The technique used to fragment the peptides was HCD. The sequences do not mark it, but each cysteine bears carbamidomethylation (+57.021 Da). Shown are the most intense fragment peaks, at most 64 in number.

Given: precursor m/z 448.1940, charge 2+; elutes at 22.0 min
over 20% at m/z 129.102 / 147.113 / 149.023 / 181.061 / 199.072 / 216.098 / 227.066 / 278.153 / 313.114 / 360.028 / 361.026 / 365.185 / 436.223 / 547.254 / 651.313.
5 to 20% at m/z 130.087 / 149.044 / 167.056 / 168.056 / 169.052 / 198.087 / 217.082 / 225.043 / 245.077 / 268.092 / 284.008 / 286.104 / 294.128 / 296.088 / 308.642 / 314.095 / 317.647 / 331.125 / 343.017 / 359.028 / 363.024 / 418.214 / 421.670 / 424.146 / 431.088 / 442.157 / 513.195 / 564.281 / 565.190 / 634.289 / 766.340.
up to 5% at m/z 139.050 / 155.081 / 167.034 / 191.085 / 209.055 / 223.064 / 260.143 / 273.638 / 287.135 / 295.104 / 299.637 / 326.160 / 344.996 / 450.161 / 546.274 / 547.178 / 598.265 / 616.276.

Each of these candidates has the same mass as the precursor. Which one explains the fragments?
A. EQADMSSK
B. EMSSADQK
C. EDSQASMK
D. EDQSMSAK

EDSQASMK (C).

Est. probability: 99%
Labelled peaks: 129.102 -> y1-H2O+, 130.087 -> y1-NH3+, 147.113 -> y1+, 198.087 -> internal SQ-H2O, 216.098 -> internal SQ, 217.082 -> a2+, 227.066 -> b2-H2O+, 245.077 -> b2+, 260.143 -> y2-H2O+, 273.638 -> y5-H2O++, 278.153 -> y2+, 287.135 -> internal SQA, 313.114 -> internal DSQ-H2O, 314.095 -> b3-H2O+, 317.647 -> y6-NH3++, 326.160 -> y6++, 331.125 -> internal DSQ, 365.185 -> y3+, 418.214 -> y4-H2O+, 436.223 -> y4+, 442.157 -> b4-H2O+, 513.195 -> b5-H2O+, 546.274 -> y5-H2O+, 547.254 -> y5-NH3+, 564.281 -> y5+, 634.289 -> y6-NH3+, 651.313 -> y6+, 766.340 -> y7+